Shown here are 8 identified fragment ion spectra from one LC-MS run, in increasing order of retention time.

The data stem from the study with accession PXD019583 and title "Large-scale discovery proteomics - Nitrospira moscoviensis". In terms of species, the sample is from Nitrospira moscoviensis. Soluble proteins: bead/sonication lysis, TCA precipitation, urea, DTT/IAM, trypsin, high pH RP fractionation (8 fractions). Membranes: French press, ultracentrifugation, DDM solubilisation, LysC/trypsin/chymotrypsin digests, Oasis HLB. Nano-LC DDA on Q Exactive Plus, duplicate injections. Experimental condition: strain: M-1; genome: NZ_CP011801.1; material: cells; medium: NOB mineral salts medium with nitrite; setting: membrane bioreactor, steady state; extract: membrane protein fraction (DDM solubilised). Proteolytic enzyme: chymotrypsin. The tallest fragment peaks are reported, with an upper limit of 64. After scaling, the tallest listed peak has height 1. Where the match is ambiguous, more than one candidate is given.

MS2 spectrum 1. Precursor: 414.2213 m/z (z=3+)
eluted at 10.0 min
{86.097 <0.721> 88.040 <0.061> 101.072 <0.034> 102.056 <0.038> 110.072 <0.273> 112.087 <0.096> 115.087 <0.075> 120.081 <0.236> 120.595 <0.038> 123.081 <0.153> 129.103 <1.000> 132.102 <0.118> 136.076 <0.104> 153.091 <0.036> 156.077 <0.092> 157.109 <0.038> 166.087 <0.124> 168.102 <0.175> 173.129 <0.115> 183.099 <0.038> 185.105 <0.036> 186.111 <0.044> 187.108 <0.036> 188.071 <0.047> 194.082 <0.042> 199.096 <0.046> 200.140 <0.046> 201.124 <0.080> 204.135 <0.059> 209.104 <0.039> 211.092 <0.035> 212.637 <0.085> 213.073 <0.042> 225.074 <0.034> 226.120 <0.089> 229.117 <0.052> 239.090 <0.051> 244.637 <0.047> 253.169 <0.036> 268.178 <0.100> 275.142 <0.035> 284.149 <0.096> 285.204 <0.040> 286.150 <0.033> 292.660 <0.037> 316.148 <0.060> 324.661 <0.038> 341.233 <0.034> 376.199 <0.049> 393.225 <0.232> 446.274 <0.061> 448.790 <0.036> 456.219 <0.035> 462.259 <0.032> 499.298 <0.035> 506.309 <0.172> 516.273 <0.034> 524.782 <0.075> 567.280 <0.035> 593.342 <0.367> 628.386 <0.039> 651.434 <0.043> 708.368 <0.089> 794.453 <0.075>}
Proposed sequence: KRM(+15.99)TDSIRAF
Match probability: 0.99
Calculated mass: 1239.6394 Da; Cleavages seen: 6 of 9; Order not shown by the fragments: K1-R2, M3-T4, R8-A9
Interpreted peaks: y1 at 166.087, y3 at 393.225, y4 at 506.309, y5 at 593.342, y6 at 708.368, b2 at 285.204, b5²⁺ at 324.661, y3-NH3 at 376.199, b2-NH3 at 268.178, b5-NH3²⁺ at 316.148, IRA internal at 341.233, Imm-L/I at 86.097, Imm-D at 88.040, Imm-R-NH3 at 112.087, Imm-F at 120.081

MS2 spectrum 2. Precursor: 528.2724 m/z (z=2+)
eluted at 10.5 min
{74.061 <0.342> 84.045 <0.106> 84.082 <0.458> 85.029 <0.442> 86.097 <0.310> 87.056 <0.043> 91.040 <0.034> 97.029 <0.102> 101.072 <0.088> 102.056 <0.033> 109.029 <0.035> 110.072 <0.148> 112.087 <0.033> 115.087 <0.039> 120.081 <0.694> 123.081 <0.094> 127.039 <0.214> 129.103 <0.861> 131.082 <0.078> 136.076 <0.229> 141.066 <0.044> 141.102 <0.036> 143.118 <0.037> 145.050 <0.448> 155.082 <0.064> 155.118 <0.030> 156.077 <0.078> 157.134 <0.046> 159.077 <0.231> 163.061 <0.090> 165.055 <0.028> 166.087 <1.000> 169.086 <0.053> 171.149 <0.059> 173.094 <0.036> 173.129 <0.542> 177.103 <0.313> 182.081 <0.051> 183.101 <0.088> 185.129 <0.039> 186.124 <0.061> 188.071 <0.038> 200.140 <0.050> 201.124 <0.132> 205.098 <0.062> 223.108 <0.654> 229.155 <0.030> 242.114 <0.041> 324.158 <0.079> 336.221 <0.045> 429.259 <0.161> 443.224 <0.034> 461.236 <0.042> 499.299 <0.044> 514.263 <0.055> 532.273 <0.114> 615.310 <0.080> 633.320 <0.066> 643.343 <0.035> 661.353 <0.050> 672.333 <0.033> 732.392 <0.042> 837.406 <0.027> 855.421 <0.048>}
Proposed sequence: TVKGSTSATGF
Match probability: 0.99
Calculated mass: 1054.5295 Da; Cleavages seen: 5 of 10; Order not shown by the fragments: T1-V2, K3-S7
Interpreted peaks: y1 at 166.087, y2 at 223.108, y3 at 324.158, y9 at 855.421, b2 at 201.124, b7 at 661.353, b8 at 732.392, y2-H2O at 205.098, y9-H2O at 837.406, b7-H2O at 643.343, a1 at 74.061, a2 at 173.129, Imm-K-NH3 at 84.082, Imm-F at 120.081

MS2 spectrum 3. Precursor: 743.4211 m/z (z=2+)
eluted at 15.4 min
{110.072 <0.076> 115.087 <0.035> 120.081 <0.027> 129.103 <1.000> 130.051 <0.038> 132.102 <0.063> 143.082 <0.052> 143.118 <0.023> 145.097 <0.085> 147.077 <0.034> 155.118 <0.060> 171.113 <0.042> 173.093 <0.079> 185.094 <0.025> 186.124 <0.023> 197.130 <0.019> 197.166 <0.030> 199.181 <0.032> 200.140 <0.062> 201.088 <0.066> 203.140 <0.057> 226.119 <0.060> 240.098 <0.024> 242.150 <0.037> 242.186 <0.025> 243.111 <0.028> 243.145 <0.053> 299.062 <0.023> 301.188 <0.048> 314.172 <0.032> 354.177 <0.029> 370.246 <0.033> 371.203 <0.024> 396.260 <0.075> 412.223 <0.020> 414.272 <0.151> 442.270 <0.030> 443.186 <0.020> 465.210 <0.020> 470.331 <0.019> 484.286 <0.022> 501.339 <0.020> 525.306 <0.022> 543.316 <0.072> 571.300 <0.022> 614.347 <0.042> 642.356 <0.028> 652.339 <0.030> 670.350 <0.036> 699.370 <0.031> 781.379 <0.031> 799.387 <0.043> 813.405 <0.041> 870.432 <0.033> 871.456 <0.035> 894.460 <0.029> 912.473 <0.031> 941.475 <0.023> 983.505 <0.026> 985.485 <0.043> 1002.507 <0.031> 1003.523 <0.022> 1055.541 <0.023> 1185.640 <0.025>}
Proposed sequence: TAKLEAEQNKVAAL
Match probability: 0.99
Calculated mass: 1484.8199 Da; Cleavages seen: 9 of 13; Order not shown by the fragments: T1-A2, E7-Q8, K10-A12
Interpreted peaks: y1 at 132.102, y2 at 203.140, y5 at 501.339, y11 at 1185.640, b2 at 173.093, b3 at 301.188, b4 at 414.272, b5 at 543.316, b6 at 614.347, b8 at 871.456, b9 at 985.485, b12²⁺ at 642.356, y10-NH3 at 1055.541, b4-H2O at 396.260, b5-H2O at 525.306, a2 at 145.097, VAA internal at 242.150, LEA internal at 314.172, KVAA internal at 370.246, QNK internal at 371.203, AKLE internal at 442.270

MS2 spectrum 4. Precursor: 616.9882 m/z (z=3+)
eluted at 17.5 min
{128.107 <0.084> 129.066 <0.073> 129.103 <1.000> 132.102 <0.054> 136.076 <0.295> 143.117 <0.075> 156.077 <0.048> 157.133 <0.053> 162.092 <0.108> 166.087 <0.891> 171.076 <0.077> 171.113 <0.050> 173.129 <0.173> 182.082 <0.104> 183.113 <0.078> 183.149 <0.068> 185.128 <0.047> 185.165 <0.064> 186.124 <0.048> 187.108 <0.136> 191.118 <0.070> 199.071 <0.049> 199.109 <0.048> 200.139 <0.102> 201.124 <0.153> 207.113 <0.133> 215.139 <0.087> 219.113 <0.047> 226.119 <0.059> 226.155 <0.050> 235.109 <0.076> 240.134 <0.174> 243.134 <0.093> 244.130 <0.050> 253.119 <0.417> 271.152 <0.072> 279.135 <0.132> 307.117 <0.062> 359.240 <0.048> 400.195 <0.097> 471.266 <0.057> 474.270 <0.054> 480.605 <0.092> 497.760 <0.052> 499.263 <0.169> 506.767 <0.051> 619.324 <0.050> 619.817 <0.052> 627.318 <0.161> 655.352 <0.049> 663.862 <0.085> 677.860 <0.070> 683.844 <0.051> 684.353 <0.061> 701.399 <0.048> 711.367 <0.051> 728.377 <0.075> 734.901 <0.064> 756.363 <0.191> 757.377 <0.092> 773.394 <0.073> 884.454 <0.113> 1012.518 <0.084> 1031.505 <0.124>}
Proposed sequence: NREVQEKQKDVLESF
Match probability: 0.99
Calculated mass: 1847.9377 Da; Cleavages seen: 10 of 14; Order not shown by the fragments: N1-R2, K9-V11, L12-E13
Interpreted peaks: y1 at 166.087, y2 at 253.119, b2 at 271.152, b3 at 400.195, b4 at 499.263, b5 at 627.318, b6 at 756.363, b7 at 884.454, b8 at 1012.518, b8²⁺ at 506.767, b11²⁺ at 677.860, y2-H2O at 235.109, b8-H2O²⁺ at 497.760, b10-H2O²⁺ at 619.324, b10-NH3²⁺ at 619.817, a4 at 471.266

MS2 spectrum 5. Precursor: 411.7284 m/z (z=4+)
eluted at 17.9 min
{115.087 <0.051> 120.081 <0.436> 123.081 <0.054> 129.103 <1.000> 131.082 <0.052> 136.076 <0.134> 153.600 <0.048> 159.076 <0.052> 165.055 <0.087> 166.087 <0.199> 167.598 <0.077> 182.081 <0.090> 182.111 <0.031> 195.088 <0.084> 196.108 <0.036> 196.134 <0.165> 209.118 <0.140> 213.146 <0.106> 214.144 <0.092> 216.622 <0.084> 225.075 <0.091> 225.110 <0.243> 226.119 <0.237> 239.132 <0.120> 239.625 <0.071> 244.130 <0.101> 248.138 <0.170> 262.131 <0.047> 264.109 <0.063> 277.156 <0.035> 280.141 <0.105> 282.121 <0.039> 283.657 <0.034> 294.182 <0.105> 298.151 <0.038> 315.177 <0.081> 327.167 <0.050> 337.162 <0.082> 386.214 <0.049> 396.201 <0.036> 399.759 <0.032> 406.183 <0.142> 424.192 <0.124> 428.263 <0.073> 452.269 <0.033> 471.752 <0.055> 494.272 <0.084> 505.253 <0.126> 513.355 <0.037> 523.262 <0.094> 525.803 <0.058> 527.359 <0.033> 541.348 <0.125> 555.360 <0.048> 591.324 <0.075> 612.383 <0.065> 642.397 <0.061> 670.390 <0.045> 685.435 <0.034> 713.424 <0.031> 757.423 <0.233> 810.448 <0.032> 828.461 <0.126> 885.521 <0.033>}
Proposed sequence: AAHGSVASARIITDKF
Match probability: 0.90
Calculated mass: 1642.8791 Da; Cleavages seen: 7 of 15; Order not shown by the fragments: A1-H3, S8-D14
Interpreted peaks: y1 at 166.087, y2 at 294.182, y9²⁺ at 525.803, b3 at 280.141, b4 at 337.162, b5 at 424.192, b6 at 523.262, b6²⁺ at 262.131, y2-NH3 at 277.156, b5-H2O at 406.183, b6-H2O at 505.253, a2 at 115.087, a5 at 396.201, GSV-H2O internal at 226.119, GSV internal at 244.130, HGS-H2O internal at 264.109, HGS internal at 282.121, SAR internal at 315.177, ASAR internal at 386.214, SARI internal at 428.263, Imm-F at 120.081

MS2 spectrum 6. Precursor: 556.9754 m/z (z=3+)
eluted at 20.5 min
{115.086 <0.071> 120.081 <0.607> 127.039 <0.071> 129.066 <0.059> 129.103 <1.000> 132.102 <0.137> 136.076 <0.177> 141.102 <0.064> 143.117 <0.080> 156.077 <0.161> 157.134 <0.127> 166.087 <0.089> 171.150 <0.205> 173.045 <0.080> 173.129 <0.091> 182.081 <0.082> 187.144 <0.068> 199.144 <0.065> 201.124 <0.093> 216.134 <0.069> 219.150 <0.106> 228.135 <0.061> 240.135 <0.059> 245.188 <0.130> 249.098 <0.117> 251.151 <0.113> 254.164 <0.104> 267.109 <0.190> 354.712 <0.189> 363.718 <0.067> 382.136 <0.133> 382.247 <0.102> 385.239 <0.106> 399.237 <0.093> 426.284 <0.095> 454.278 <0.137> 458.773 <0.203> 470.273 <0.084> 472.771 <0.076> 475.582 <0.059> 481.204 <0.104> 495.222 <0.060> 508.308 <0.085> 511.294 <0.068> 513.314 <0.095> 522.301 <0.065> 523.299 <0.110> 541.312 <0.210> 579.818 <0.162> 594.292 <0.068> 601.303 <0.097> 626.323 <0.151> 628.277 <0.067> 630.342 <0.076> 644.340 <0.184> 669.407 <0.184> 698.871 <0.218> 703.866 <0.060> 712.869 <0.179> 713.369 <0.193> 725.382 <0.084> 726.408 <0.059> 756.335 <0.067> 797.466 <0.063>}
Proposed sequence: PRSISKGAFVDEHLL
Match probability: 0.99
Calculated mass: 1667.8995 Da; Cleavages seen: 12 of 14; Order not shown by the fragments: P1-R2, S3-I4
Interpreted peaks: y1 at 132.102, y2 at 245.188, y3 at 382.247, y4 at 511.294, y5 at 626.323, y6 at 725.382, b2 at 254.164, b4 at 454.278, b5 at 541.312, b6 at 669.407, b7²⁺ at 363.718, b8 at 797.466, b8²⁺ at 399.237, b9²⁺ at 472.771, b10²⁺ at 522.301, b11²⁺ at 579.818, b12²⁺ at 644.340, b13²⁺ at 712.869, b5-H2O at 523.299, b7-H2O²⁺ at 354.712, b13-H2O²⁺ at 703.866, a4 at 426.284, a5 at 513.314, DEH internal at 382.136, VDEH internal at 481.204, DEHL internal at 495.222, Imm-F at 120.081, b13²⁺ M+1 at 713.369

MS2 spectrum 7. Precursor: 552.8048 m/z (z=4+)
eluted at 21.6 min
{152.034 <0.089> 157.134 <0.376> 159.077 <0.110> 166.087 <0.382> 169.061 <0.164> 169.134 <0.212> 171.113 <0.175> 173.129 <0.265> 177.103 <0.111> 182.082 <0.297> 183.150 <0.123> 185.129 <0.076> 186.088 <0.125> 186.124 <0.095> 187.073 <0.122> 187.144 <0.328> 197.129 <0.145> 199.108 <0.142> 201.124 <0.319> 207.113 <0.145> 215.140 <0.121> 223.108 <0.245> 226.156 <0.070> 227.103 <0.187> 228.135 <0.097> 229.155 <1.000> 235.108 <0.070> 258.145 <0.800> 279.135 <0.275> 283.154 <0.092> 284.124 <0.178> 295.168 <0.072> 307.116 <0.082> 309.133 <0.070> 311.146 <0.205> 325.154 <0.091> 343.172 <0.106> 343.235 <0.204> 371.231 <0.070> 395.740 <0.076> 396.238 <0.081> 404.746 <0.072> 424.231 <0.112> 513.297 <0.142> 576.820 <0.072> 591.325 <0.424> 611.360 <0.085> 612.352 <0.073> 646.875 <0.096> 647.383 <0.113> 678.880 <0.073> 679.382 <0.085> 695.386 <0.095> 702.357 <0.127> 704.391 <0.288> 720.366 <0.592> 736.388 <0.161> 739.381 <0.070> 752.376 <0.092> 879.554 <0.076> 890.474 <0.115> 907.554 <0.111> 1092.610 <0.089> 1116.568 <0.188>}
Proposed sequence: GQGGRPAQKLVPEGIEGRVPY
Match probability: 0.90
Calculated mass: 2207.1811 Da; Cleavages seen: 8 of 20; Order not shown by the fragments: G1-Q2, G3-Q8, K9-V11, P12-E13, G14-I15, G17-V19
Interpreted peaks: y1 at 182.082, y2 at 279.135, y5 at 591.325, y6 at 720.366, y8 at 890.474, y10 at 1116.568, b2 at 186.088, b8 at 752.376, y6-H2O at 702.357, b2-NH3 at 169.061, PEG internal at 284.124, EGR internal at 343.172

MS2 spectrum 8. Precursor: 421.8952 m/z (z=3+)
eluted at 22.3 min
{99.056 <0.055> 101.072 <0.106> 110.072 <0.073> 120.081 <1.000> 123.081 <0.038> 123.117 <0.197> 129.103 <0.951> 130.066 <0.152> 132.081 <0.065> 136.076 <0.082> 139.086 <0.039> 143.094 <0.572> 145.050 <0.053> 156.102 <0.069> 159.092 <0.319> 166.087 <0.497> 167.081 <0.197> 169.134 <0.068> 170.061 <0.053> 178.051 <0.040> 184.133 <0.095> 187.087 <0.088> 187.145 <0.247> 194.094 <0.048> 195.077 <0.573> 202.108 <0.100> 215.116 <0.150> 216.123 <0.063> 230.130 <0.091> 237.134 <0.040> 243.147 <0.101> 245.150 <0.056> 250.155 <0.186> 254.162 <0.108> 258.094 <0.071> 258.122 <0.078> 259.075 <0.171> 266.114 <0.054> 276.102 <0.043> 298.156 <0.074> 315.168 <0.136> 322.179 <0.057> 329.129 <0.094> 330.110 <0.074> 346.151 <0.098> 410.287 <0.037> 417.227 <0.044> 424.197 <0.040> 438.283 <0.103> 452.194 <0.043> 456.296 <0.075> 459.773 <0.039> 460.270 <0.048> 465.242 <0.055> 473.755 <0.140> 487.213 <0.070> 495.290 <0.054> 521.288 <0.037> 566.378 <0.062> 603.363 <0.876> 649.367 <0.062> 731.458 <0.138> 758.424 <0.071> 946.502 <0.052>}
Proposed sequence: QM(+15.99)AWKPRLAF
Match probability: 0.90
Calculated mass: 1262.6594 Da; Cleavages seen: 4 of 9; Order not shown by the fragments: Q1-M2, A3-W4, P6-A9
Interpreted peaks: y1 at 166.087, y5 at 603.363, y6 at 731.458, b2 at 276.102, b2-H2O at 258.094, b2-NH3 at 259.075, b3-H2O at 329.129, b3-NH3 at 330.110, a1 at 101.072, PRLA internal at 438.283, Imm-F at 120.081, Imm-W at 159.092